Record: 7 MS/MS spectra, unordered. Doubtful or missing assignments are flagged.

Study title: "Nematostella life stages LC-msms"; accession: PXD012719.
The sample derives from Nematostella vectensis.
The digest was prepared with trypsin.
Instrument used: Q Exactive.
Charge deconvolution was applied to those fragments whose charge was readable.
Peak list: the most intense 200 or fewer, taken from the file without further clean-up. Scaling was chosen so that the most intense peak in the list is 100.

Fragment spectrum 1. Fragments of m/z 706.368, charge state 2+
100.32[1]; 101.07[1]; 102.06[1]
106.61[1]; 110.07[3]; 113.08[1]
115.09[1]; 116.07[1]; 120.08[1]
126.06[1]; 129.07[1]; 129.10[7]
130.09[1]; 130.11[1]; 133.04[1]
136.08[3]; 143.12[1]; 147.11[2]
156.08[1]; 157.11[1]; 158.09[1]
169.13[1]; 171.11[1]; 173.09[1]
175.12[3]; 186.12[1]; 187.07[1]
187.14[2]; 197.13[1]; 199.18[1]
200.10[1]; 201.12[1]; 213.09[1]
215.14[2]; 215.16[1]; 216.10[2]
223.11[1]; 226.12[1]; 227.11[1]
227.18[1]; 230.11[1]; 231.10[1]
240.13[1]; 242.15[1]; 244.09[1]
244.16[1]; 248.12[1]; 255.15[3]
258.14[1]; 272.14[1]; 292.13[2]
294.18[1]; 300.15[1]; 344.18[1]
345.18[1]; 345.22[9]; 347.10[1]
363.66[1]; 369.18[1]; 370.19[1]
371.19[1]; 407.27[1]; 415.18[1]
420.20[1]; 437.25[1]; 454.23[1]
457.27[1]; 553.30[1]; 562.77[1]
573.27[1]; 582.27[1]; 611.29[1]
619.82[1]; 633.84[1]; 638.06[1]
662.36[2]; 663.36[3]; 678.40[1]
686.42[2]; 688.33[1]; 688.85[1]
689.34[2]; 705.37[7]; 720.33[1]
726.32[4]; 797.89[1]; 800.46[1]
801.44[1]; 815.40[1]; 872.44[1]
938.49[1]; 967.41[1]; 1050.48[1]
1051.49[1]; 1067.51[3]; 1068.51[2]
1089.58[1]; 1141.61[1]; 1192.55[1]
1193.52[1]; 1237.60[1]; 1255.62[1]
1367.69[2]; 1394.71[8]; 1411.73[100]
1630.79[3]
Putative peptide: RDTTHDLLDGLR
Confidence: 70%
Fragment matches: 110.07 = imm(H) | 157.11 = y1-H2O | 158.09 = y1-NH3 | 175.12 = y1 | 272.14 = b2 | 345.18 = a3 | 345.22 = y3 | 363.66 = b6 2+ | 420.20 = b7 2+ | 562.77 = b10 2+ | 611.29 = b5 | 686.42 = y6 | 726.32 = b6 | 801.44 = y7 | 1050.48 = b9-NH3 | 1067.51 = b9 | 1255.62 = y11 | 1411.73 = parent

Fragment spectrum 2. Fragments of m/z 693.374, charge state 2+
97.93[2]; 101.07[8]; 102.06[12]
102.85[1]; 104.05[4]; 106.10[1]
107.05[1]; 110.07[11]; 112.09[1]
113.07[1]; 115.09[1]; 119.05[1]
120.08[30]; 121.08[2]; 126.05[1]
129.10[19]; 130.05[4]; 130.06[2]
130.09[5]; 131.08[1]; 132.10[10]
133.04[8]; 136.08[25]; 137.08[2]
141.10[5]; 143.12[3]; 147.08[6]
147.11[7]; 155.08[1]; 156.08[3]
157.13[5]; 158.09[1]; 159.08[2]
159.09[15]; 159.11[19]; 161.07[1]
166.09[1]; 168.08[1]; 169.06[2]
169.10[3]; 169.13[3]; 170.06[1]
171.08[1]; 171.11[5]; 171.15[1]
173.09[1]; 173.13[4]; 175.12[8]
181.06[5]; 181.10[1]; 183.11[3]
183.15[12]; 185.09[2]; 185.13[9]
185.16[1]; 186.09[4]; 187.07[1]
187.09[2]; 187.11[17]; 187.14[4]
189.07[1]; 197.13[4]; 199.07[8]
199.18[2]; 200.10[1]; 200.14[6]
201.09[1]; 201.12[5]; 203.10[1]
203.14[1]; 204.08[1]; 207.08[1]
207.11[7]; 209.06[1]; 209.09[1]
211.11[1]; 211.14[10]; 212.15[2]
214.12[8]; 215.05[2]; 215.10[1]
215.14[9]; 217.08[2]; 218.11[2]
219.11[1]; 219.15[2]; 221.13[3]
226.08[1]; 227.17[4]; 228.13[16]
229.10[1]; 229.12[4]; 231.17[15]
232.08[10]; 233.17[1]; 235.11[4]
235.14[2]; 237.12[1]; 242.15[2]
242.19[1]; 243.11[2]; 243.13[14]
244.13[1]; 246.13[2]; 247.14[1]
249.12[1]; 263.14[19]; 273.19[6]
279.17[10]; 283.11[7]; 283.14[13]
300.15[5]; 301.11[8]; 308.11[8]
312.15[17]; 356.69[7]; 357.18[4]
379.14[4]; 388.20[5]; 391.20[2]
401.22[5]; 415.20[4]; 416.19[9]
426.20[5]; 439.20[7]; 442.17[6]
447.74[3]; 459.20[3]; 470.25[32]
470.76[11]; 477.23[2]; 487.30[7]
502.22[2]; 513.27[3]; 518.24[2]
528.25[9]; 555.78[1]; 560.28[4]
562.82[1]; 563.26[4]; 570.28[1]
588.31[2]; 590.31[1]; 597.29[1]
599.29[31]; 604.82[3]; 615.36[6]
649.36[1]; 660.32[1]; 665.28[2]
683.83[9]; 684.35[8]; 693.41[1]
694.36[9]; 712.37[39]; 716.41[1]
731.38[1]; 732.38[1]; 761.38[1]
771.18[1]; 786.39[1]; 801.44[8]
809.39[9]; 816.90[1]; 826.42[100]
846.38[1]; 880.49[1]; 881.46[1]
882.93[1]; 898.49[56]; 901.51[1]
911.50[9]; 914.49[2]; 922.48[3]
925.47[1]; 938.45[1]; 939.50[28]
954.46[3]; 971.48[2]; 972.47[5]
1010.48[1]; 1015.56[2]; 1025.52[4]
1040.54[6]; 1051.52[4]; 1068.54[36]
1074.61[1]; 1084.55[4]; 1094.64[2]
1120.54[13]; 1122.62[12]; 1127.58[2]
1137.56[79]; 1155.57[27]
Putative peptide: RNQEALNLESVL
Confidence: 99%
Elemental formula: C58H100N18O21; Backbone bonds with an ion: 8 of 11; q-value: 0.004
Fragment matches: 101.07 = imm(Q) | 102.06 = imm(E) | 112.09 = imm(R-NH3) | 132.10 = y1 | 231.17 = y2 | 356.69 = b6 2+ | 357.18 = internal NLE | 470.25 = b8 2+ | 470.76 = b8 2+ M+1 | 528.25 = b4 | 599.29 = b5 | 712.37 = b6 | 809.39 = b7-NH3 | 826.42 = b7 | 911.50 = a8 | 922.48 = b8-NH3 | 939.50 = b8 | 1040.54 = a9 | 1051.52 = b9-NH3 | 1068.54 = b9 | 1127.58 = a10 | 1137.56 = b10-H2O | 1155.57 = b10

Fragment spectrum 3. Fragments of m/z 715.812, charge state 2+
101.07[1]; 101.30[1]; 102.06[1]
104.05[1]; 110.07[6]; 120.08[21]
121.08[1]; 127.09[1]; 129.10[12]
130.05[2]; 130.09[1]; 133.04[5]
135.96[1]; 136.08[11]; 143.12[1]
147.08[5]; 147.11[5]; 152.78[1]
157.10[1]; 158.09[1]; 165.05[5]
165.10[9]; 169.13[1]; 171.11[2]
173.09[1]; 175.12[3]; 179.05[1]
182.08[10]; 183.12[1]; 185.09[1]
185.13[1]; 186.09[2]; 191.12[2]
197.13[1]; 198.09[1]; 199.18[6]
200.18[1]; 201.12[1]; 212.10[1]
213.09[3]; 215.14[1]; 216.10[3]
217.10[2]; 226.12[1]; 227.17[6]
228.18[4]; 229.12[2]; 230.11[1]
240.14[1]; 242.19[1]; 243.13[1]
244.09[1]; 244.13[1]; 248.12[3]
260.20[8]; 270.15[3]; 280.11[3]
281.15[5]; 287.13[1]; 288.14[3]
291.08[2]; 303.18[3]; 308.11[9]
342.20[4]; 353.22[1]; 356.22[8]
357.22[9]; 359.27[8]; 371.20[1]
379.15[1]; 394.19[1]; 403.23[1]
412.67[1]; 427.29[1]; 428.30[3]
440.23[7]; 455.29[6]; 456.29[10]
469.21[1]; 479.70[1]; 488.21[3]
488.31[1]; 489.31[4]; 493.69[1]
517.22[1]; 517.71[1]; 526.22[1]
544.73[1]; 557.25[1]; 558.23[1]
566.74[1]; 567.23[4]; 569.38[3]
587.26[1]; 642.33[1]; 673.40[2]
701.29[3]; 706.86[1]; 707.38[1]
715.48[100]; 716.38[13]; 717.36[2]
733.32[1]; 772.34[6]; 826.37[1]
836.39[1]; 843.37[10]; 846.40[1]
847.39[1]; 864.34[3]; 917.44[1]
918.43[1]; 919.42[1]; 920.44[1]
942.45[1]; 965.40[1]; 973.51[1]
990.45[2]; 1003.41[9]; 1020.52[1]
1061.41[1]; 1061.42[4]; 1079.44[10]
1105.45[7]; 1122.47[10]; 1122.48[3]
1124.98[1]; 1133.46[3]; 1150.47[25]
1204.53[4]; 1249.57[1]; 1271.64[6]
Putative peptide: FC(cam)AGQHYTNAVY
Confidence: 99%
Elemental formula: C64H87N17O19S; Backbone bonds with an ion: 8 of 11; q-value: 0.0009
Fragment matches: 101.07 = imm(Q) | 110.07 = imm(H) | 120.08 = imm(F) | 121.08 = imm(F) M+1 | 133.04 = imm(C(cam)) | 136.08 = imm(Y) | 182.08 = y1 | 280.11 = a2 | 281.15 = y2 | 287.13 = internal TNA | 308.11 = b2 | 379.15 = b3 | 394.19 = internal AGQH | 566.74 = b10-H2O 2+ | 567.23 = b10-NH3 2+ | 701.29 = b6 | 864.34 = b7 | 965.40 = b8 | 1061.42 = b9-H2O | 1079.44 = b9 | 1122.48 = a10 | 1133.46 = b10-NH3 | 1150.47 = b10 | 1249.57 = b11

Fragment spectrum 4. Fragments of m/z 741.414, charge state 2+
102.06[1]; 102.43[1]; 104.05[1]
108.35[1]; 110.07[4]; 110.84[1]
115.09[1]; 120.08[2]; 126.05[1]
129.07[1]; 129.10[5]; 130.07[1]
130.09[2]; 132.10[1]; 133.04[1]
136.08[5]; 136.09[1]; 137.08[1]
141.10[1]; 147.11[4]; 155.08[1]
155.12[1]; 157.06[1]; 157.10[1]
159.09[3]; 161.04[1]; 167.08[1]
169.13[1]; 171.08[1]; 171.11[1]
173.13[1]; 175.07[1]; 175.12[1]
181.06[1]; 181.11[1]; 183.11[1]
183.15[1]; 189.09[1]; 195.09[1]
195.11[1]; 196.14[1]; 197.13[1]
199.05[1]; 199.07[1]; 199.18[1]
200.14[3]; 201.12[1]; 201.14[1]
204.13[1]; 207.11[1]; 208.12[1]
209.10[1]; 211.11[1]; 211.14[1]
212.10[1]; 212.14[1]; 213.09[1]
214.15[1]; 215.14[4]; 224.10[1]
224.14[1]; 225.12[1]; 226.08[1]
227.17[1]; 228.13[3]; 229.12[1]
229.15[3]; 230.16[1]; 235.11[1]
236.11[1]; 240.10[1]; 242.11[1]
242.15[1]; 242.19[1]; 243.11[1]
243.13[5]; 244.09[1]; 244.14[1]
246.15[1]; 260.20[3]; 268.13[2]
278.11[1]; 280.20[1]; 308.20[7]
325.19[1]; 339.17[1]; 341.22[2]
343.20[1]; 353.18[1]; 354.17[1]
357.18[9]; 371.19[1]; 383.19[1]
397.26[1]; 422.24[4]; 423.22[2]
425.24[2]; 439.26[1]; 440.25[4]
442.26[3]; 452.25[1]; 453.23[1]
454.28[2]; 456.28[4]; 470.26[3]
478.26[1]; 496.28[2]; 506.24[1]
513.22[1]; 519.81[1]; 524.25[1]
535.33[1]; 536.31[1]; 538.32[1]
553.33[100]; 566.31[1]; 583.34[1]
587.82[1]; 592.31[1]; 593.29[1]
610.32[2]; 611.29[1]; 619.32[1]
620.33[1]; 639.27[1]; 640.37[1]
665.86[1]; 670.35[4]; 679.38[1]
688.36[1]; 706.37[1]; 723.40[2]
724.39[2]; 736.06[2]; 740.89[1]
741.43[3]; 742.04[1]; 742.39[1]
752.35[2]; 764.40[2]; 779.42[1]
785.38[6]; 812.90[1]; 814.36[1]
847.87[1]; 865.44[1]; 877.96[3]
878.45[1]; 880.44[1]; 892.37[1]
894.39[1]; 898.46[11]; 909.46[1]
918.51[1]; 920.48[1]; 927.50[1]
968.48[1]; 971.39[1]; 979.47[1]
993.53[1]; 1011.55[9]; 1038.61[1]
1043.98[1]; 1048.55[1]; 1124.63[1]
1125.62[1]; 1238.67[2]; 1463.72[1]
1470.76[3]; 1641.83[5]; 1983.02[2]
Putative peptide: LENLLLDSEGHIK via the M+1 peak
Confidence: 90%
Elemental formula: C65H109N17O22; Backbone bonds with an ion: 10 of 12; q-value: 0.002
Fragment matches: 102.06 = imm(E) | 110.07 = imm(H) | 129.10 = y1-H2O | 130.09 = y1-NH3 | 147.11 = y1 | 215.14 = a2 | 225.12 = b2-H2O | 242.19 = y2-H2O | 243.13 = b2 | 244.14 = b2 M+1 | 260.20 = y2 | 339.17 = b3-H2O | 341.22 = internal NLL | 357.18 = b3 | 397.26 = y3 | 442.26 = a4 | 452.25 = b4-H2O | 453.23 = b4-NH3 | 454.28 = y4 | 470.26 = b4 | 583.34 = b5 | 670.35 = y6 | 785.38 = y7 | 880.44 = y8-H2O | 898.46 = y8 | 993.53 = y9-H2O | 1011.55 = y9 | 1124.63 = y10 | 1238.67 = y11

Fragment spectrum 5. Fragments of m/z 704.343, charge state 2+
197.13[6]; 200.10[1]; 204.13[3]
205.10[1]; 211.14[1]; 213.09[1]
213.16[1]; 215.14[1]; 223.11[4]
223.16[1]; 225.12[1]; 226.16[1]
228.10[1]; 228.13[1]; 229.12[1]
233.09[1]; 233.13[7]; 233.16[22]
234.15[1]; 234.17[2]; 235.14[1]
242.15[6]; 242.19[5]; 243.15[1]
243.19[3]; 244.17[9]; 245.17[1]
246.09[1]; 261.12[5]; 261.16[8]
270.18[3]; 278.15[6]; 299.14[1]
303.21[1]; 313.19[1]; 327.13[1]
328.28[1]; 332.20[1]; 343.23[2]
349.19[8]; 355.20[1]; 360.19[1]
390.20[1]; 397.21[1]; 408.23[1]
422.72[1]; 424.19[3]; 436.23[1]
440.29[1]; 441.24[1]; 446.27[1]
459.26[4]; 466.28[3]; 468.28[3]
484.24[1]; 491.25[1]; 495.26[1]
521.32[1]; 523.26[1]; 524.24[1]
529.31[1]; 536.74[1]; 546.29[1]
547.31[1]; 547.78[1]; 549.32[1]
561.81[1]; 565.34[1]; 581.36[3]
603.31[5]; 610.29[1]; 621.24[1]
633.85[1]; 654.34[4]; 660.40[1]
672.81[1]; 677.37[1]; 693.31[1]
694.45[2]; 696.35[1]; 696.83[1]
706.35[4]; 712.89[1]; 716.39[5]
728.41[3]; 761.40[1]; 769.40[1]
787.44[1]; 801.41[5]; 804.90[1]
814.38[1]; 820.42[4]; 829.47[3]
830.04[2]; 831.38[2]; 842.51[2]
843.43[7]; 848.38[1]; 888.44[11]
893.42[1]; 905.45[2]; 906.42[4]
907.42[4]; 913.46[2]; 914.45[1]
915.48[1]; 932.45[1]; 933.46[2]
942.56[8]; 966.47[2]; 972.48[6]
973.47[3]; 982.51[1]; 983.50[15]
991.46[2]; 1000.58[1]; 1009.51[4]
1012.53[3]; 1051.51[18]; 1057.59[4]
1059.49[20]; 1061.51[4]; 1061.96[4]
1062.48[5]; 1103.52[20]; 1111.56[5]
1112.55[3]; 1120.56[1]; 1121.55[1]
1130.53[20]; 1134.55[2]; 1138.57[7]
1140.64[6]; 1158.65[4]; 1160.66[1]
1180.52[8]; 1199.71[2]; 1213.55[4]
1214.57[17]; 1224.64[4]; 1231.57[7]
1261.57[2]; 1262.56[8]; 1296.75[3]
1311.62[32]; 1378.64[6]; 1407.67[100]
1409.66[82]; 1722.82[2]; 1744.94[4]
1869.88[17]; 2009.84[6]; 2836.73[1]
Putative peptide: C(pyrocam)TGYRPILDAMK
Confidence: 35%
Fragment matches: 261.12 = y2-NH3 | 278.15 = y2 | 349.19 = y3 | 621.24 = b5 | 787.44 = y7 | 831.38 = b7 | 1059.49 = b9 | 1130.53 = b10 | 1261.57 = b11 | 1407.67 = parent

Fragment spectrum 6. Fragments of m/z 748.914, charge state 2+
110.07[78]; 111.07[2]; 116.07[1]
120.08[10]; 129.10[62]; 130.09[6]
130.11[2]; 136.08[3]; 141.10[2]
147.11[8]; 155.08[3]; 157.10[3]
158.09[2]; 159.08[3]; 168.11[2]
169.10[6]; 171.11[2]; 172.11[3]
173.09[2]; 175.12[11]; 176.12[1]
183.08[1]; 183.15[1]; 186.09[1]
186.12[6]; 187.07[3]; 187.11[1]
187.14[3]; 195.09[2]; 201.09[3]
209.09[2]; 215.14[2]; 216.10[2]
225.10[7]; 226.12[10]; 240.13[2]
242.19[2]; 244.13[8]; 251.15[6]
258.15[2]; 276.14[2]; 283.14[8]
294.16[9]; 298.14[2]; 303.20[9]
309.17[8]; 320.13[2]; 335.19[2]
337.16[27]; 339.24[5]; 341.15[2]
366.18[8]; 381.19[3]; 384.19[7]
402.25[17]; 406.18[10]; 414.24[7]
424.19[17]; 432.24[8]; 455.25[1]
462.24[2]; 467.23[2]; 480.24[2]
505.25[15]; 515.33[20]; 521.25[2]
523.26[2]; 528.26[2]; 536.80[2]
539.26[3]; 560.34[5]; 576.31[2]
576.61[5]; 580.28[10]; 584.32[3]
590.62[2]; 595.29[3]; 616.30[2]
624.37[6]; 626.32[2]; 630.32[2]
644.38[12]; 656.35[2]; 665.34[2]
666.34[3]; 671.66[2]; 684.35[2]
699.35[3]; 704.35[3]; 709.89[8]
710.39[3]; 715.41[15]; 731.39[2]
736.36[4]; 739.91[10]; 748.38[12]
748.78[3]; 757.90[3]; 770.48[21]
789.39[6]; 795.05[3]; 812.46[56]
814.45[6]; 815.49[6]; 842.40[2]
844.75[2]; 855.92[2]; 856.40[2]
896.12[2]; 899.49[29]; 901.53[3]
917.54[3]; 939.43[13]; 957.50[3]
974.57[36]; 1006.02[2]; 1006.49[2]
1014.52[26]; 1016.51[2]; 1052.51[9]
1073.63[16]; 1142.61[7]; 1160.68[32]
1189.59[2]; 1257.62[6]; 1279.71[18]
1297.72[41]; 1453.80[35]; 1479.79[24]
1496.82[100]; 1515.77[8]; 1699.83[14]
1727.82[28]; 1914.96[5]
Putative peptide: (carb)-GVHSVGFPLKEGVK
Confidence: 80%
Fragment matches: 110.07 = imm(H) | 111.07 = imm(H) M+1 | 120.08 = imm(F) | 129.10 = y1-H2O | 130.09 = y1-NH3 | 130.11 = y1-H2O M+1 | 147.11 = y1 | 172.11 = a2 | 226.12 = internal SVG-H2O | 244.13 = internal SVG | 303.20 = y3 | 309.17 = a3 | 337.16 = b3 | 339.24 = internal PLK | 381.19 = internal HSVG | 406.18 = b4-H2O | 414.24 = y4-H2O | 424.19 = b4 | 432.24 = y4 | 505.25 = b5-H2O | 523.26 = b5 | 560.34 = y5 | 580.28 = b6 | 624.37 = internal PLKEGV | 626.32 = b12 2+ | 739.91 = parent-H2O 2+ | 770.48 = y7 | 917.54 = y8 | 974.57 = y9 | 1073.63 = y10 | 1279.71 = y12-H2O | 1297.72 = y12 | 1496.82 = parent

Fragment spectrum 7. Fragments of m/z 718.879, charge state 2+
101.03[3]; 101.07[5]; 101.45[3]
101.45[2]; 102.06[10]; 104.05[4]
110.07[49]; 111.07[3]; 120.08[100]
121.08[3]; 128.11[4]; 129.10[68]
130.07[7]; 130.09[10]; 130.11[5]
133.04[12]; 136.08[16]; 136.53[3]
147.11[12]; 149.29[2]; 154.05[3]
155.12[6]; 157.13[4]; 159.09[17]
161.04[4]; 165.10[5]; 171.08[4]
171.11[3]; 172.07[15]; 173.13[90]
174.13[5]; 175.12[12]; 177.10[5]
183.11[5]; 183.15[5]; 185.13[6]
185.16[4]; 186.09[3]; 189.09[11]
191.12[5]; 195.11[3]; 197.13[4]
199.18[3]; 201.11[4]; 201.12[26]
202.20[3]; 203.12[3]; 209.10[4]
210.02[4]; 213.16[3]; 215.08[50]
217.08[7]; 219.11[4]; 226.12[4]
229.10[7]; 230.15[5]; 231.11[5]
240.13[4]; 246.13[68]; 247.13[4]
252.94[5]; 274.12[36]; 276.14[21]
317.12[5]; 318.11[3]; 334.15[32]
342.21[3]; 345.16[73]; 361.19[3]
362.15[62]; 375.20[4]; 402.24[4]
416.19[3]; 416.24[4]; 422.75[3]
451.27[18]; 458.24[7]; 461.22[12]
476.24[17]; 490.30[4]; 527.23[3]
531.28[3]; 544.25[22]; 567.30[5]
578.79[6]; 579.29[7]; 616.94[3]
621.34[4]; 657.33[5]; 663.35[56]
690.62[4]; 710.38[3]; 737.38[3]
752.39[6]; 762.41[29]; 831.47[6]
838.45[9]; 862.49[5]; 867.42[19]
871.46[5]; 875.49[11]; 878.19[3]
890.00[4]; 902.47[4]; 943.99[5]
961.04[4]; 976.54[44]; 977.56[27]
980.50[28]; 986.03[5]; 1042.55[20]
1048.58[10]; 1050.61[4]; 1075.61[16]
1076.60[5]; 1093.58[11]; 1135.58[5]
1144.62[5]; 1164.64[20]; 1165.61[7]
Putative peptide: (carb)-GNFVTLVPDLYR
Confidence: 90%
Elemental formula: C66H101N17O19; Backbone bonds with an ion: 9 of 11; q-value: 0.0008
Fragment matches: 101.03 = b1 | 120.08 = imm(F) | 121.08 = imm(F) M+1 | 136.08 = imm(Y) | 175.12 = y1 | 215.08 = b2 | 334.15 = a3 | 361.19 = internal NFV | 362.15 = b3 | 451.27 = y3 | 461.22 = b4 | 544.25 = b5-H2O | 657.33 = b6-H2O | 663.35 = y5 | 762.41 = y6 | 875.49 = y7 | 976.54 = y8 | 1075.61 = y9